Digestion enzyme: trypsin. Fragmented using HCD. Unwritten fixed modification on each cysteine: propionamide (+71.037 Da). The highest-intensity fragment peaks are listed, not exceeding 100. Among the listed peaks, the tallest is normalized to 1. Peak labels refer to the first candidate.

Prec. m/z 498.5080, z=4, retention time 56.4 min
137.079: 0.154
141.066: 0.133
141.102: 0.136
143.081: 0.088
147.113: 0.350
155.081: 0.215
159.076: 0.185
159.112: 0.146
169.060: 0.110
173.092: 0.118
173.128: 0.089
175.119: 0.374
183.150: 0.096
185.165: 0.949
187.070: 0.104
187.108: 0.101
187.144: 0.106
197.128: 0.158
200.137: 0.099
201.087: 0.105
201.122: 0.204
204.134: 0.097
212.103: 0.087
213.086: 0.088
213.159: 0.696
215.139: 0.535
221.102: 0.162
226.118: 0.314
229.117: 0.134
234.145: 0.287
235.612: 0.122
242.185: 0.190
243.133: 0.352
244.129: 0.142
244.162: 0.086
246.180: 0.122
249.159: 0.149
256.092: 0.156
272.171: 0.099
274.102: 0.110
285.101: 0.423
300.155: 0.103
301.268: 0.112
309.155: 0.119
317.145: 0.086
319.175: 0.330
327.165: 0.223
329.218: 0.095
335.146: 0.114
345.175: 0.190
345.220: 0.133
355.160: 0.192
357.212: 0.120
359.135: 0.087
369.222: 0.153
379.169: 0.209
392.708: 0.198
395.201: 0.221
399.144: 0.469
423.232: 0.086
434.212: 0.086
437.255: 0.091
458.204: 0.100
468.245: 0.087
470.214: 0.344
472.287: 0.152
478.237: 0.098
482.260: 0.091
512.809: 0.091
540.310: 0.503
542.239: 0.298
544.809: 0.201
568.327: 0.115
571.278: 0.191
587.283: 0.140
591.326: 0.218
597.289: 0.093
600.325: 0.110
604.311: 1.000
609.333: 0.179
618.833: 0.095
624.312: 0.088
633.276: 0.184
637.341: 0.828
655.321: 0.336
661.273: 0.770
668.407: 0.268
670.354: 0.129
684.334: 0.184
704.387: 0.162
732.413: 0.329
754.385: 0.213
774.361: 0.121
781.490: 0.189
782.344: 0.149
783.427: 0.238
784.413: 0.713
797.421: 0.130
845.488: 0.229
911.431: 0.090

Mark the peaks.
y1+ 147.113; y2+ 246.180; y5+ 604.311; y6+ 732.413; y7+ 845.488; y10++ 544.809; y11++ 609.333; b2+ 285.101; b3+ 399.144; b5+ 661.273; b6+ 774.361; y3-CH4SO+ 329.218; y5-CH4SO+ 540.310; y5-NH3+ 587.283; y6-CH4SO+ 668.407; y7-CH4SO+ 781.490; y10-CH4SO++ 512.809; y11-H2O++ 600.325; b2-CH4SO+ 221.102; b3-CH4SO+ 335.146; b4-CH4SO+ 434.212; b6-NH3++ 379.169; a5+ 633.276; internal-GSV-H2O 226.118; internal-GSV 244.129; internal-EGS-H2O 256.092; internal-EGS 274.102; internal-LEG 300.155; internal-GSVL 357.212; internal-PNM(ox) 359.135; internal-PNM(ox)V 458.204

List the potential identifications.
#1 M(ox)HNVYLEGSVLKPNM(ox)VK | 98%

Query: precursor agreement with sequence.
Using the theoretical m/z of 498.5077, one obtains an error of +0.6 ppm.